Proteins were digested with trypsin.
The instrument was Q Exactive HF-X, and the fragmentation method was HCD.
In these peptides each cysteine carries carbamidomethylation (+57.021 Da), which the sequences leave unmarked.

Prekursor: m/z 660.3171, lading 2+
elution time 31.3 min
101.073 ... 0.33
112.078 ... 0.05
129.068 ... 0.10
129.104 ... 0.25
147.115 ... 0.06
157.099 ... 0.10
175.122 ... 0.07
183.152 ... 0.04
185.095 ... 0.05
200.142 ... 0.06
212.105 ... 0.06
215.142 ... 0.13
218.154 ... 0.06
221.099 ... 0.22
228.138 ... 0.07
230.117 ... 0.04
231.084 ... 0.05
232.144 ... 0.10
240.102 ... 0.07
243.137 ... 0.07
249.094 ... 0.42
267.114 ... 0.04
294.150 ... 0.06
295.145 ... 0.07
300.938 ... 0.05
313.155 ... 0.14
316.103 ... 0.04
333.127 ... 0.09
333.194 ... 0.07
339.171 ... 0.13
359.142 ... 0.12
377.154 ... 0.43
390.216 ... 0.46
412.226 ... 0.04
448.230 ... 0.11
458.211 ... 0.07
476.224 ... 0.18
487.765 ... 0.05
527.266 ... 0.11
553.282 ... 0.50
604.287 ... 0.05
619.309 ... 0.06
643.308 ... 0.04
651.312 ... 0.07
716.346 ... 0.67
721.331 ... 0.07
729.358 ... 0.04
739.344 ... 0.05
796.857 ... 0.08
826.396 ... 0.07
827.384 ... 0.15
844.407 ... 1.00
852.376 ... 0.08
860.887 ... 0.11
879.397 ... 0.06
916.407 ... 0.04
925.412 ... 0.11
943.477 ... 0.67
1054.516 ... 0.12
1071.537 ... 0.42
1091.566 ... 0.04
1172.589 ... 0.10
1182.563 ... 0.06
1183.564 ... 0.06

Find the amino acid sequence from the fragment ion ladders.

From precursor m/z 660.3171 and charge 2+, the neutral mass comes to 1318.620 Da.

y series read C-terminus first; origin at water plus a proton (19.018):
y1 175.122: +156.104 = R
y2 232.144: +57.022 = G
y3 333.194: +101.050 = T
y4 390.216: +57.022 = G
y5 553.282: +163.066 = Y
y6 716.346: +163.064 = Y
y7 844.407: +128.061 = Q
y8 943.477: +99.070 = V
y9 1071.537: +128.060 = Q
y10 1172.589: +101.052 = T
Final y -> MH+: 147.04 = M(+15.99)

b series, N-terminal residue first, counted from a proton (1.007):
b2 249.094: +248.087 = a gap, perhaps M(+15.99) + T
b3 377.154: +128.060 = Q
b4 476.224: +99.070 = V
b5 604.287: +128.063 = Q

Match = M[Oxidation]TQVQYYGTGR, mass (calc.) = 1318.598 Da.

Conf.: near certain, 99%
Fragment annotation: 175.12 -> y1 +R, 232.14 -> y2 +G, 333.19 -> y3 +T, 390.22 -> y4 +G, 553.28 -> y5 +Y, 716.35 -> y6 +Y, 844.41 -> y7 +Q, 943.48 -> y8 +V, 1071.54 -> y9 +Q, 1172.59 -> y10 +T, 249.09 -> b2 +M[Oxidation]T, 377.15 -> b3 +Q, 476.22 -> b4 +V, 604.29 -> b5 +Q, 826.40 -> y7-H2O, 827.38 -> y7-NH3, 1054.52 -> y9-NH3, 527.27 -> y9-H2O 2+, 185.10 -> b2-CH4SO, 231.08 -> b2-H2O, 313.16 -> b3-CH4SO, 359.14 -> b3-H2O, 412.23 -> b4-CH4SO, 458.21 -> b4-H2O, 221.10 -> a2, 448.23 -> a4, 651.31 -> p-H2O 2+, 200.14 -> internal-QV-CO, 212.11 -> internal-TQ-H2O, 228.14 -> internal-QV, 230.12 -> internal-TQ, 101.07 -> immonium Q